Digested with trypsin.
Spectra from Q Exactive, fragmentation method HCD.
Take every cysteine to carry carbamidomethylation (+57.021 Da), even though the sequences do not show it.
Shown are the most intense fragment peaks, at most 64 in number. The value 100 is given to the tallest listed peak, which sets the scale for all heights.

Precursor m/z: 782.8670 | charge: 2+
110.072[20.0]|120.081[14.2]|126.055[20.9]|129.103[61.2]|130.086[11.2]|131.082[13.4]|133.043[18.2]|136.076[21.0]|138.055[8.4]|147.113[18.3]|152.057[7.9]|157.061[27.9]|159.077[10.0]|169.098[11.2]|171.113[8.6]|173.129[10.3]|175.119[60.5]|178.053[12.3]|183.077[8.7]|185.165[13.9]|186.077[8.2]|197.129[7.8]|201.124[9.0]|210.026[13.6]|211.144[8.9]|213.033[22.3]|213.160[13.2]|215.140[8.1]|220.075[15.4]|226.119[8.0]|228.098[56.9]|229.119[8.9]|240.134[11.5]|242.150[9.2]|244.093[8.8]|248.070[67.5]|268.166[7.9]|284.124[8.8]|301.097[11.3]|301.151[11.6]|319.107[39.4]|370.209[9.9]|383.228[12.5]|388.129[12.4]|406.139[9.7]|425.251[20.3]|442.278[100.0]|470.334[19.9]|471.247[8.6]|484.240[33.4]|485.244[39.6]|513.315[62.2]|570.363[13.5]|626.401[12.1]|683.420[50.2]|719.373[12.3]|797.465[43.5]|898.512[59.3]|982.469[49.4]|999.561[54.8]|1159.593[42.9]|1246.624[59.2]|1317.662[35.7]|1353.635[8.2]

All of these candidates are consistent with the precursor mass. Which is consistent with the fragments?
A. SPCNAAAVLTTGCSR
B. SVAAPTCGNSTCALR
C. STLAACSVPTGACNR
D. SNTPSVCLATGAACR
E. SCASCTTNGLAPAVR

Choice E, SCASCTTNGLAPAVR.

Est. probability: 0.99
What each peak is: int AS-CO = 131.08; imm. C(cam) = 133.04; int AS = 159.08; int AP = 169.10; int GL = 171.11; y1 = 175.12; a2 = 220.08; int APA = 240.13; int GLA = 242.15; b2 = 248.07; int PAV = 268.17; b3-H2O = 301.10; b3 = 319.11; b4-H2O = 388.13; b4 = 406.14; y4-NH3 = 425.25; y4 = 442.28; y5 = 513.32; y6 = 626.40; y7 = 683.42; y8 = 797.47; y9 = 898.51; y10 = 999.56; y11 = 1159.59; y12 = 1246.62; y13 = 1317.66